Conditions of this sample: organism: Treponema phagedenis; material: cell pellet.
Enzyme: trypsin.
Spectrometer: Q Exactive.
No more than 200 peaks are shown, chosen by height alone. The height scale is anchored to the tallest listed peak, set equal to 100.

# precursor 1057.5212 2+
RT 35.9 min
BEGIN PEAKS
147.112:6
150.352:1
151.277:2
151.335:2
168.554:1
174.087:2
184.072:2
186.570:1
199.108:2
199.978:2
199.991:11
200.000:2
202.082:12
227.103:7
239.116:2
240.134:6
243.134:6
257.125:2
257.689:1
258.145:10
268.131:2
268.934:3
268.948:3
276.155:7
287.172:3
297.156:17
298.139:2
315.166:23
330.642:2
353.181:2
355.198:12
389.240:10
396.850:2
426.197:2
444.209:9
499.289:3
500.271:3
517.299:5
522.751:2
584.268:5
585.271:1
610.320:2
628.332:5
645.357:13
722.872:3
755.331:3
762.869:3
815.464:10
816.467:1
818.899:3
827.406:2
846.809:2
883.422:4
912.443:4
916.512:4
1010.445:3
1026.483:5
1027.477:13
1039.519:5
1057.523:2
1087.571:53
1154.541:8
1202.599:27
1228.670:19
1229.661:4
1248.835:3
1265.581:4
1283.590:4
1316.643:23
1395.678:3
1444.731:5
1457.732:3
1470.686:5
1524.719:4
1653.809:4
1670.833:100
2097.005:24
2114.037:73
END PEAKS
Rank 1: NSIEPEKNN[Deamidated]GNTGIQQLEK [confident]
PTMs: deamidation on N9 | Formula: C87H144N26O35 | Precursor mass error: -0.4 ppm | Matched intensity: 76% | Backbone bonds with an ion: 14 of 18 | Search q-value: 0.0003 | Neutral mass: 2113.028 Da | Order not shown by the fragments: N1-S2, P5-E6, G10-N11, G13-I14
Annotation: 147.112 is y1; 174.087 is a2; 184.072 is b2-H2O; 199.108 is int. EP-CO; 202.082 is b2; 227.103 is int. EP; 243.134 is int. IE; 257.125 is int. QQ; 258.145 is y2-H2O; 276.155 is y2; 287.172 is a3; 297.156 is b3-H2O; 298.139 is b3-NH3; 315.166 is b3; 355.198 is int. PEK; 389.240 is y3; 426.197 is b4-H2O; 444.209 is b4; 499.289 is y4-H2O; 500.271 is y4-NH3; 517.299 is y4; 584.268 is int. PEKNN[Deamidated]; 585.271 is int. PEKNN[Deamidated] M+1; 628.332 is y5-NH3; 645.357 is y5; 722.872 is y13^2; 815.464 is y7; 816.467 is y7 M+1; 827.406 is y15-NH3^2; 912.443 is b8; 916.512 is y8; 1010.445 is b9-NH3; 1027.477 is b9; 1057.523 is precursor^2; 1087.571 is y10; 1202.599 is y11; 1316.643 is y12; 1444.731 is y13; 1653.809 is y15-NH3; 1670.833 is y15; 2114.037 is precursor